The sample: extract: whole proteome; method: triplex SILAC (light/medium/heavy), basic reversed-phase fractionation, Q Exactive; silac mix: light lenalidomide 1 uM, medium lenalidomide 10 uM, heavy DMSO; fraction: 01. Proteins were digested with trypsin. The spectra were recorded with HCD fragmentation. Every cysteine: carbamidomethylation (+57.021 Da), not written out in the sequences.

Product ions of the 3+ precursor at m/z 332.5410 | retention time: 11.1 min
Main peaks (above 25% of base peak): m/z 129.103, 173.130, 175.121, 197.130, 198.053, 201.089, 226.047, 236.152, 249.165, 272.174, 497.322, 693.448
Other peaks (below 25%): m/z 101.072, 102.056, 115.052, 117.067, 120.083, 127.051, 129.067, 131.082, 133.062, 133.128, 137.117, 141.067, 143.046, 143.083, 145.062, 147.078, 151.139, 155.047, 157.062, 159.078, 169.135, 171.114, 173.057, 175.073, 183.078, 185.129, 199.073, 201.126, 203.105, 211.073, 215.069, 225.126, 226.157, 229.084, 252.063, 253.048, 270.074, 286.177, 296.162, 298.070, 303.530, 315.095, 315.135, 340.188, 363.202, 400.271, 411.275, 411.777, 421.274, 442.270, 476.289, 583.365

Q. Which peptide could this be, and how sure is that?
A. SSKPVPKPR
How sure: 0.99

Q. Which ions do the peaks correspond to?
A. 143.083 -> b3-H2O++ | 147.078 -> a2 | 157.062 -> b2-H2O | 175.073 -> b2 | 175.121 -> y1 | 249.165 -> y4++ | 272.174 -> y2 | 303.530 -> y8+++ | 400.271 -> y3 | 411.275 -> y7++ | 497.322 -> y4 | 693.448 -> y6